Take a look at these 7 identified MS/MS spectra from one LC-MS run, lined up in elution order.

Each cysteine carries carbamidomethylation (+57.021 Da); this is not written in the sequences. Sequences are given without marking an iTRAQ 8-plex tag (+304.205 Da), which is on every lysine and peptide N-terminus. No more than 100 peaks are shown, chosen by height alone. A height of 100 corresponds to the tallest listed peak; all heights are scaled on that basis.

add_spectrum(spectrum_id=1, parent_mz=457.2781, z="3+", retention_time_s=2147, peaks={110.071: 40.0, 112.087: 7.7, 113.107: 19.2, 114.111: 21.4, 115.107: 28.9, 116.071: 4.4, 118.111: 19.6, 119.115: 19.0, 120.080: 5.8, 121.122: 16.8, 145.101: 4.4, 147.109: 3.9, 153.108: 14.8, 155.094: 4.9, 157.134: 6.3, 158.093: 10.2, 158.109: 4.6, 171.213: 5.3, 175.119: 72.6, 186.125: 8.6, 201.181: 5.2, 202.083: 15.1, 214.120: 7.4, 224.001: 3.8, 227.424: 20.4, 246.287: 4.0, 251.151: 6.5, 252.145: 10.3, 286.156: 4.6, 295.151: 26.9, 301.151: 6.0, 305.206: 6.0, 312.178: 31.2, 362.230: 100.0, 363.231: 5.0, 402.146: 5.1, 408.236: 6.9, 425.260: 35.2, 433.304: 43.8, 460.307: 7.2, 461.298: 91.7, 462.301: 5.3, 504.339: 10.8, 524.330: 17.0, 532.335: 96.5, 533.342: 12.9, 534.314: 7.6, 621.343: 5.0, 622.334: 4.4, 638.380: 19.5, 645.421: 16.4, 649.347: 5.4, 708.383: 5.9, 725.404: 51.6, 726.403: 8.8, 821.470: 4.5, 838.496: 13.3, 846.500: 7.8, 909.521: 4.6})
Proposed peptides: {"GVALSNVIHR": "confident"}
Explained peaks:
imm(H)	110.071
imm(R-NH3)	112.087
reporter ion	113.107
reporter ion	114.111
reporter ion	115.107
reporter ion	118.111
reporter ion	119.115
reporter ion	121.122
y1-NH3+	158.093
y1+	175.119
internal NV-CO	186.125
internal SN	202.083
internal NV	214.120
internal IH	251.151
y2-NH3+	295.151
internal SNV	301.151
y2+	312.178
b1+	362.230
b1+ iso1	363.231
y3-NH3+	408.236
y3+	425.260
a2+	433.304
b2+	461.298
b2+ iso1	462.301
a3+	504.339
y4+	524.330
b3+	532.335
b3+ iso1	533.342
y5-NH3+	621.343
y5+	638.380
b4+	645.421
y6-NH3+	708.383
y6+	725.404
y6+ iso1	726.403
y7-NH3+	821.470
y7+	838.496
b6+	846.500
y8+	909.521

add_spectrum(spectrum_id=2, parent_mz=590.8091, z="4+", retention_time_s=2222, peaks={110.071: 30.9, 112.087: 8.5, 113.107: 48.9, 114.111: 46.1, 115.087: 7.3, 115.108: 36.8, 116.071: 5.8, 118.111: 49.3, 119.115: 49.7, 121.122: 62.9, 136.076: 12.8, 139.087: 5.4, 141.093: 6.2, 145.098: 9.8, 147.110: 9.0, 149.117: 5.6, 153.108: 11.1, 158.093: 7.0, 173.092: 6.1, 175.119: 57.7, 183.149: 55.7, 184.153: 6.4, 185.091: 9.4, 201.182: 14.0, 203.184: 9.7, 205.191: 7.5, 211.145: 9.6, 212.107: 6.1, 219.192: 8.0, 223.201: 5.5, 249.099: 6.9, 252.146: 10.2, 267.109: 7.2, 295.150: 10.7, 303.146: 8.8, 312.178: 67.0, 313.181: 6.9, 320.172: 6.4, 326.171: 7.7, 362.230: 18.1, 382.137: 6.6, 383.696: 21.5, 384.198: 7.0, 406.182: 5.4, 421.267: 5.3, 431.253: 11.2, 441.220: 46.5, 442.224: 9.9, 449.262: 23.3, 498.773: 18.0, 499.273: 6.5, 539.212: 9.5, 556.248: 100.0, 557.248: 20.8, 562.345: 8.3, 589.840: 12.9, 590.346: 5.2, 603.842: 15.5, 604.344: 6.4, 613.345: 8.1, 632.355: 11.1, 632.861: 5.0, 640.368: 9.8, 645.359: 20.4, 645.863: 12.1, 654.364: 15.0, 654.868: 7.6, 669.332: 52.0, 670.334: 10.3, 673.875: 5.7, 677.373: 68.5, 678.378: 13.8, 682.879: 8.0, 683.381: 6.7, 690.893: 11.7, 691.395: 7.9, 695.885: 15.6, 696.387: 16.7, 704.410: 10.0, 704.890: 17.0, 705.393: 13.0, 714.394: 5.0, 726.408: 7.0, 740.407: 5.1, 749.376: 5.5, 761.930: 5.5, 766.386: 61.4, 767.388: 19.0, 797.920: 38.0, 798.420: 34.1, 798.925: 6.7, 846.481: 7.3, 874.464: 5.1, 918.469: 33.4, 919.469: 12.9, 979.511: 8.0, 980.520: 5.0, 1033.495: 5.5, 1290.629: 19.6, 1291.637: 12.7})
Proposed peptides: {"GSLDYRPLTTADPIDEHR": "confident"}
Explained peaks:
imm(H)	110.071
imm(R-NH3)	112.087
reporter ion	113.107
reporter ion	114.111
reporter ion	115.108
reporter ion	118.111
reporter ion	119.115
reporter ion	121.122
imm(Y)	136.076
internal TA-CO	145.098
y1-NH3+	158.093
internal TA	173.092
y1+	175.119
internal PL-CO	183.149
internal PL-CO iso1	184.153
internal PL	211.145
y3-H2O++	212.107
internal EH-H2O	249.099
internal EH	267.109
y2-NH3+	295.150
y2+	312.178
y2+ iso1	313.181
internal YR	320.172
internal DPI	326.171
b1+	362.230
internal DEH	382.137
y6++	383.696
y6++ iso1	384.198
a2+	421.267
b2-H2O+	431.253
y3+	441.220
y3+ iso1	442.224
b2+	449.262
b6++	498.773
b6++ iso1	499.273
y4-NH3+	539.212
y4+	556.248
y4+ iso1	557.248
b3+	562.345
b8++	603.842
b8++ iso1	604.344
b9-H2O++	645.359
b9-H2O++ iso1	645.863
b9++	654.364
b9++ iso1	654.868
y5+	669.332
y5+ iso1	670.334
b4+	677.373
b4+ iso1	678.378
b10-H2O++	695.885
b10-NH3++	696.387
b10++	704.890
b10++ iso1	705.393
b11++	740.407
y6+	766.386
y6+ iso1	767.388
b12++	797.920
b12++ iso1	798.420
b12++ iso2	798.925
b6-NH3+	979.511
b6-NH3+ iso1	980.520

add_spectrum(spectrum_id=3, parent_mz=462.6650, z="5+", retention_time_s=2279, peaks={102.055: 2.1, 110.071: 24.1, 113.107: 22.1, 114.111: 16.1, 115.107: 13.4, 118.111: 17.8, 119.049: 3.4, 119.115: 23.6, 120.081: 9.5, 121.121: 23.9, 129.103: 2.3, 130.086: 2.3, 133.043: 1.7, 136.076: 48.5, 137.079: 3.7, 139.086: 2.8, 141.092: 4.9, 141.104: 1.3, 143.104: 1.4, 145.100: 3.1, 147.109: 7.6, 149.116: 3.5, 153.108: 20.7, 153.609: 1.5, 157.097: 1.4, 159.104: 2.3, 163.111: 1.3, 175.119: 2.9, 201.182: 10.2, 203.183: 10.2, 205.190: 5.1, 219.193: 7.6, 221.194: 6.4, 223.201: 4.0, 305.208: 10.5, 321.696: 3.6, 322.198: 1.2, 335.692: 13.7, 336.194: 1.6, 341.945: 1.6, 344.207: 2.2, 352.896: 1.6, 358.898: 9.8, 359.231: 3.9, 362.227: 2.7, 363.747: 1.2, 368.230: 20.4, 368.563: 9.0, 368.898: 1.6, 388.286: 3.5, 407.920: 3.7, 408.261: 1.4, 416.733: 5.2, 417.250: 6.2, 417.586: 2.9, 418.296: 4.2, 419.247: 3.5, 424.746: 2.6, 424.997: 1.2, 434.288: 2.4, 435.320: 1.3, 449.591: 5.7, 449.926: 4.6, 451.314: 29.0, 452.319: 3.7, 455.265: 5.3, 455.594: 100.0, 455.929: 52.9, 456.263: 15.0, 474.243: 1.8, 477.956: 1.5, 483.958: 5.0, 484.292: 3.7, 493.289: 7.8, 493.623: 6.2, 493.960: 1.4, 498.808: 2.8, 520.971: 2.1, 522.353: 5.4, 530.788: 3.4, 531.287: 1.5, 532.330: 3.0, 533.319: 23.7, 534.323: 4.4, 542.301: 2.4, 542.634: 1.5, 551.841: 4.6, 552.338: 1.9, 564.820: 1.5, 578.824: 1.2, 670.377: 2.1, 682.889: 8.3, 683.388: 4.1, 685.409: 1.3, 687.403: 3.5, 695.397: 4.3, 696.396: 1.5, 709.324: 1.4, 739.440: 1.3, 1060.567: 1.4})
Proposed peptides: {"LDHKFDLM(+15.99)YAK": "confident"}
Explained peaks:
imm(H)	110.071
reporter ion	113.107
reporter ion	114.111
reporter ion	115.107
reporter ion	118.111
reporter ion	119.115
reporter ion	121.121
imm(Y)	136.076
imm(Y) iso1	137.079
intact tag	305.208
b3++	335.692
b3++ iso1	336.194
b4+++	368.230
b4+++ iso1	368.563
b4+++ iso2	368.898
y4++	416.733
b5+++	417.250
b5+++ iso1	417.586
b1+	418.296
y1-NH3+	434.288
y1+	451.314
y1+ iso1	452.319
b6+++	455.594
b6+++ iso1	455.929
b6+++ iso2	456.263
b7+++	493.289
b7+++ iso1	493.623
b7+++ iso2	493.960
y2+	522.353
y6++	530.788
y6++ iso1	531.287
b2+	533.319
b2+ iso1	534.323
b8+++	542.301
b8+++ iso1	542.634
b4++	551.841
b4++ iso1	552.338
b3+	670.377
b6++	682.889
b6++ iso1	683.388
y3+	685.409
internal KFD	695.397
internal KFD iso1	696.396
b7++	739.440
y6+	1060.567

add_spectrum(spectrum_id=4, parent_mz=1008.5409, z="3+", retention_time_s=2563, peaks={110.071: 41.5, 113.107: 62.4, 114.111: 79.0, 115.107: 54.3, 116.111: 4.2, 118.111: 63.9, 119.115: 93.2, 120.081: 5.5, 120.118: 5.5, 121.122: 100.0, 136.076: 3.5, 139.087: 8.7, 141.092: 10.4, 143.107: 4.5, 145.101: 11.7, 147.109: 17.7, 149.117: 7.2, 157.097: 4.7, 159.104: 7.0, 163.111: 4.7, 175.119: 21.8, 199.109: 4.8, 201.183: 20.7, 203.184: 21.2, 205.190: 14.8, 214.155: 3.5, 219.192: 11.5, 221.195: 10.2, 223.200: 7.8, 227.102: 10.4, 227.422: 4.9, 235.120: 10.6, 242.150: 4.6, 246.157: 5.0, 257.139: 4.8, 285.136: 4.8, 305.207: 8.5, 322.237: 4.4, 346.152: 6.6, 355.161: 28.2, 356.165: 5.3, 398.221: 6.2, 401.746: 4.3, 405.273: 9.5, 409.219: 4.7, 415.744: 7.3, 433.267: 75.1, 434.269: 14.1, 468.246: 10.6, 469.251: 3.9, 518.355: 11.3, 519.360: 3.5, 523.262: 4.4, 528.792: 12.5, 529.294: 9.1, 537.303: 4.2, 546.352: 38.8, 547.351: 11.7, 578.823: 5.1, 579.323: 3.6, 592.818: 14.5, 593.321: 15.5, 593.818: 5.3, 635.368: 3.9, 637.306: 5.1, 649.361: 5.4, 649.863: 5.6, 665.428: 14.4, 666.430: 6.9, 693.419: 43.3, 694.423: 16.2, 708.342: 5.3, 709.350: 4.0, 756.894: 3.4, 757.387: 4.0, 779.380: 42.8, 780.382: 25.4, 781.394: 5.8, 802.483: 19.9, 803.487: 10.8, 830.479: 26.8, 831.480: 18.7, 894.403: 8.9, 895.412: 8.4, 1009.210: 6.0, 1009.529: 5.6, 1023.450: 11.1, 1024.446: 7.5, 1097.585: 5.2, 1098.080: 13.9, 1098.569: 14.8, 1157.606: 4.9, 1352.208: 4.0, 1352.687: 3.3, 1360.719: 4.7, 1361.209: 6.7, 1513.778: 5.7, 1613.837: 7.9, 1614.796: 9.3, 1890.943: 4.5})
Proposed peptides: {"QLFHPEQLITGKEDAANNYAR": "confident"}
Explained peaks:
imm(H)	110.071
reporter ion	113.107
reporter ion	114.111
reporter ion	115.107
reporter ion	116.111
reporter ion	118.111
reporter ion	119.115
reporter ion	120.118
reporter ion	121.122
imm(Y)	136.076
y1+	175.119
internal PE-CO	199.109
internal QL-CO	214.155
internal PE	227.102
internal HP	235.120
internal QL	242.150
y2+	246.157
internal FH-CO	257.139
internal FH	285.136
internal PEQ	355.161
internal PEQ iso1	356.165
internal LFH	398.221
a1+	405.273
y3+	409.219
b4++	415.744
b1+	433.267
b1+ iso1	434.269
internal PEQL	468.246
internal PEQL iso1	469.251
a2+	518.355
a2+ iso1	519.360
y4+	523.262
b6++	528.792
b6++ iso1	529.294
b2+	546.352
b2+ iso1	547.351
b7++	592.818
b7++ iso1	593.321
b7++ iso2	593.818
y5+	637.306
b8++	649.361
b8++ iso1	649.863
a3+	665.428
a3+ iso1	666.430
b3+	693.419
b3+ iso1	694.423
y6+	708.342
y6+ iso1	709.350
y11++	756.894
y7+	779.380
y7+ iso1	780.382
a4+	802.483
a4+ iso1	803.487
b4+	830.479
b4+ iso1	831.480
y8+	894.403
y8+ iso1	895.412
y9+	1023.450
y9+ iso1	1024.446
y17++	1097.585
y18-NH3++	1157.606
y12+	1613.837

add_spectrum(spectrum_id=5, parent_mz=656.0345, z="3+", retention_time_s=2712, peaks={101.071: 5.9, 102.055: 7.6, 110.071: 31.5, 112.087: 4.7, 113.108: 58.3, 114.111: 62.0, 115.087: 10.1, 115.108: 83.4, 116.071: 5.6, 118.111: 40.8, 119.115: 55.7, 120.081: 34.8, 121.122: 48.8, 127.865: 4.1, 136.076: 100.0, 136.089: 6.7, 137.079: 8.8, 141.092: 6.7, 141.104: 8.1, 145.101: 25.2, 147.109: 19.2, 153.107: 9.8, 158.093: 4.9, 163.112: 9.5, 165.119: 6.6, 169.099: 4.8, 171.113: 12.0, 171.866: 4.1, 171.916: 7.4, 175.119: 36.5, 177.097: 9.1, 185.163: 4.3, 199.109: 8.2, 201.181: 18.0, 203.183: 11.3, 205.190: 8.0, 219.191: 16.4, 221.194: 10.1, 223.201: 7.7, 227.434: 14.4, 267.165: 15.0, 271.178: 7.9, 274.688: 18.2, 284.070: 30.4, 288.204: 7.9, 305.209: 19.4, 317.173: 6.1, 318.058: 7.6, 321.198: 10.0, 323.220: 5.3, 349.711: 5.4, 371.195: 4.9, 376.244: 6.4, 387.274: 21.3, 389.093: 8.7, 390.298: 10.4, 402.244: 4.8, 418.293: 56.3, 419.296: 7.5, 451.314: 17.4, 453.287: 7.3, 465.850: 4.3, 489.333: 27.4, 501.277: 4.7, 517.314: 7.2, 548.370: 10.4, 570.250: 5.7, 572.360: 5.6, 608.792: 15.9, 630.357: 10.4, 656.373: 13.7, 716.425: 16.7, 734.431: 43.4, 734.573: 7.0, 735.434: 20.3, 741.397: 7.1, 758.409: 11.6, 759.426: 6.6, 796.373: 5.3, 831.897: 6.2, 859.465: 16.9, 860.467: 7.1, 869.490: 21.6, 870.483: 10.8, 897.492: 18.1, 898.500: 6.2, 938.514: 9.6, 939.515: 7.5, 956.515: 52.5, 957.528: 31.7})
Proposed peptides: {"IATSGYLPTQQDVLR": "confident"}
Explained peaks:
imm(Q)	101.071
imm(R-NH3)	112.087
reporter ion	113.108
reporter ion	114.111
reporter ion	115.108
reporter ion	118.111
reporter ion	119.115
reporter ion	121.122
imm(Y)	136.076
imm(Y) iso1	137.079
y1-NH3+	158.093
internal PT-CO	171.113
y1+	175.119
internal PT	199.109
y2-NH3+	271.178
y2+	288.204
y6-NH3++	371.195
y3+	387.274
a1+	390.298
b1+	418.293
b1+ iso1	419.296
b2+	489.333
internal PTQQD	570.250
b3-H2O+	572.360
y5+	630.357
b5-H2O+	716.425
b5+	734.431
b5+ iso1	735.434
y6-NH3+	741.397
y6+	758.409
y7+	859.465
y7+ iso1	860.467
b6+	897.492
b6+ iso1	898.500
y8-H2O+	938.514
y8-H2O+ iso1	939.515
y8+	956.515

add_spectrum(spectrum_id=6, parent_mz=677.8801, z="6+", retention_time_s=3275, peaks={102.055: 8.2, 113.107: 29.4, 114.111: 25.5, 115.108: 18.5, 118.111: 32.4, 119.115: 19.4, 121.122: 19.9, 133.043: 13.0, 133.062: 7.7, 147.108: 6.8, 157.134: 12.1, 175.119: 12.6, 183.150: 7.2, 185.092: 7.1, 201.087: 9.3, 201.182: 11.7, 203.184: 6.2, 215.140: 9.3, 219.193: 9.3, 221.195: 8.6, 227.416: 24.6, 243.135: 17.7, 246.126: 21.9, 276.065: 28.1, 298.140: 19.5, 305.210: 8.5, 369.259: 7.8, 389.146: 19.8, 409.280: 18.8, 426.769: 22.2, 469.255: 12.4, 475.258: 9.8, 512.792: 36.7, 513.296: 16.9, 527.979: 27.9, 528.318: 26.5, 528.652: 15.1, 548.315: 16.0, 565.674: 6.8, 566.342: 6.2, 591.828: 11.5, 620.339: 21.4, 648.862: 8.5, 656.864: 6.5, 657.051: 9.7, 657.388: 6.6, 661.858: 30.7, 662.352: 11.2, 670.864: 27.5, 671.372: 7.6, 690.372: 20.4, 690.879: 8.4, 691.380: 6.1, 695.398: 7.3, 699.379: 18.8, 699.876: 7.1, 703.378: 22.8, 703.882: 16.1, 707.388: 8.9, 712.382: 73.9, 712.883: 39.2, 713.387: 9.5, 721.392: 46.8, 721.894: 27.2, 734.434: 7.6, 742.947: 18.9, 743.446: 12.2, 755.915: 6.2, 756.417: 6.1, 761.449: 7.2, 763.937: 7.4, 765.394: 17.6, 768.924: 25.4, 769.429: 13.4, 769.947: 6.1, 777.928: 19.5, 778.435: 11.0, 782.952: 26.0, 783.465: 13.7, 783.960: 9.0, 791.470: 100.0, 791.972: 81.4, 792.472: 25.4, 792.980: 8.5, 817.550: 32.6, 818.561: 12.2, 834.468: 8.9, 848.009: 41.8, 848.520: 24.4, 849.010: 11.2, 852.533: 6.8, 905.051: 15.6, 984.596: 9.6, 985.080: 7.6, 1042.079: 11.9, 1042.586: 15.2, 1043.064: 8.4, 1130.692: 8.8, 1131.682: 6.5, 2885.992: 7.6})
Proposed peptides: {"KDGNASGTTLLEALDCILPPTRPTDKPLR": "probable"}
Explained peaks:
imm(E)	102.055
reporter ion	113.107
reporter ion	114.111
reporter ion	115.108
reporter ion	118.111
reporter ion	119.115
reporter ion	121.122
imm(C(cam))	133.043
y1+	175.119
intact tag	305.210
b1++	369.259
internal LDC	389.146
y4++	409.280
b2++	426.769
y11+++	527.979
y11+++ iso1	528.318
y11+++ iso2	528.652
y12+++	565.674
b8-NH3++	661.858
b9-NH3++	712.382
b9-NH3++ iso1	712.883
b9-NH3++ iso2	713.387
y10-NH3++	734.434
y10++	742.947
y10++ iso1	743.446
b10-NH3++	768.924
b10-NH3++ iso1	769.429
y11-NH3++	782.952
y11++	791.470
y11++ iso1	791.972
y11++ iso2	792.472
y11++ iso3	792.980
y4+	817.550
y12++	848.009
b2+	852.533
y15++	1042.079
y15++ iso1	1042.586
y7+	1130.692

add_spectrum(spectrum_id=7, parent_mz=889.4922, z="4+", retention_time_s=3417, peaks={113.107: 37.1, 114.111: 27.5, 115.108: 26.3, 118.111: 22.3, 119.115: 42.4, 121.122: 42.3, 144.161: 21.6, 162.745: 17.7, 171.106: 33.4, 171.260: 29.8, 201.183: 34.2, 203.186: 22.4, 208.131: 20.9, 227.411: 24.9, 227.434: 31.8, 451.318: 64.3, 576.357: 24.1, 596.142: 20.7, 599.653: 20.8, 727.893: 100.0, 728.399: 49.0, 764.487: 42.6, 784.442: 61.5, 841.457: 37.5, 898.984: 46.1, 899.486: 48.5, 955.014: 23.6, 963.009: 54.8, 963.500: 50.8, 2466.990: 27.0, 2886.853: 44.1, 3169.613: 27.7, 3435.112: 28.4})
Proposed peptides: {"KLEGDSTDLNDQIAELQAQIAELK": "probable"}
Explained peaks:
reporter ion	113.107
reporter ion	114.111
reporter ion	115.108
reporter ion	118.111
reporter ion	119.115
reporter ion	121.122
y1+	451.318
b5++	576.357
b8++	727.893
b8++ iso1	728.399
y4+	764.487
b9++	784.442
b10++	841.457
b11++	898.984
b11++ iso1	899.486
b12++	963.009

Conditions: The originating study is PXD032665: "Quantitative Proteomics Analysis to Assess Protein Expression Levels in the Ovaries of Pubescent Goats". Sample source (organism): Capra hircus. Recorded for this sample: strain: Anhui white goat; material: ovary; itraq mix: prepubertal and pubertal ovaries. The protease here was trypsin. What were the spectra measured on? Q Exactive HF.